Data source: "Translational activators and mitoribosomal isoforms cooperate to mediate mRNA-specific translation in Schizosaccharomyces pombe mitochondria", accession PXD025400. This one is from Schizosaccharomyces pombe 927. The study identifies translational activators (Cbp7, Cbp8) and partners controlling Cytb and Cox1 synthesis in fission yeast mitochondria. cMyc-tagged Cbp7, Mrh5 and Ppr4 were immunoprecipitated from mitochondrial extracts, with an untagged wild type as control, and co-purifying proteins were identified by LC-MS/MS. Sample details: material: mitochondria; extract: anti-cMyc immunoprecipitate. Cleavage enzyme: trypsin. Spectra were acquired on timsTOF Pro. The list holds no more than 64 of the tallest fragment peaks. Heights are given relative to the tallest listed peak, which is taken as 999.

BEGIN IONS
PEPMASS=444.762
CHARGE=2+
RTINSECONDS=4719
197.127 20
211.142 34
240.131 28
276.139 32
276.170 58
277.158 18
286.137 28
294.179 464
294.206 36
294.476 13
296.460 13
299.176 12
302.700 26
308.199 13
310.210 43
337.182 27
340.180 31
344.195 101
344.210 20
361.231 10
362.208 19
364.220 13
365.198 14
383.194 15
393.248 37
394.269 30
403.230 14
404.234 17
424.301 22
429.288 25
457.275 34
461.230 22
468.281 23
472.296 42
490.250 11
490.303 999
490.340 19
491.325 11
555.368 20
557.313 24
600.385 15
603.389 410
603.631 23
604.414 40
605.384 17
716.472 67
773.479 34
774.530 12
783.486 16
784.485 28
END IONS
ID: DGLIPVFK (very high)
Mods: none
Intensity explained: 75%
Bonds covered: 6 of 7
Taxon: Schizosaccharomyces pombe
Precursor neutral mass: 887.509 Da
Matched peaks:
294.179 y2
393.248 y3
490.303 y4
603.389 y5
716.472 y6
773.479 y7
286.137 b3
276.170 y2-18
277.158 y2-17
197.127 int. PV
211.142 int. IP
310.210 int. IPV
344.195 int. PVF